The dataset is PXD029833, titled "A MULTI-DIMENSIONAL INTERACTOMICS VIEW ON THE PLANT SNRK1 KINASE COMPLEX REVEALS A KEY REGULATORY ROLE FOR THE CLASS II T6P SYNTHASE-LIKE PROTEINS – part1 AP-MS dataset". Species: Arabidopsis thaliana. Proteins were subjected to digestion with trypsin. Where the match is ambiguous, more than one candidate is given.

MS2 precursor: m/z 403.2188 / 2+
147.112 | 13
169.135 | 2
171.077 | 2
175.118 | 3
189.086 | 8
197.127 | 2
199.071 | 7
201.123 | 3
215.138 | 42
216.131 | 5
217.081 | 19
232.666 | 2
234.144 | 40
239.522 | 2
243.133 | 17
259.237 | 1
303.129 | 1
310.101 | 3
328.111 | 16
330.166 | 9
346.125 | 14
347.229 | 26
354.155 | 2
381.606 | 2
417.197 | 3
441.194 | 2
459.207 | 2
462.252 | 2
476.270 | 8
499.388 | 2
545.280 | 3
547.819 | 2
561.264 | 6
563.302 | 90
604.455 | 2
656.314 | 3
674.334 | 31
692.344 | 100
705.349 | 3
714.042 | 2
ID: IESELSK
Certainty: 0.98
Molecular formula: C34H60N8O14; Precursor error: +0.2 ppm; Share of listed intensity explained: 91%; Bonds covered: 6 of 6; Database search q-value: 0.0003
Fragment ions: 692.344 (y6), 563.302 (y5), 215.138 (a2), 234.144 (y2), 674.334 (y6-H2O), 347.229 (y3), 217.081 (ES internal), 243.133 (b2), 328.111 (ESE-H2O internal), 346.125 (ESE internal), 147.112 (y1), 330.166 (b3), 476.270 (y4), 189.086 (ES-CO internal), 199.071 (ES-H2O internal), 216.131 (y2-H2O), 417.197 (SELS internal), 201.123 (LS internal), 441.194 (b4-H2O), 459.207 (b4)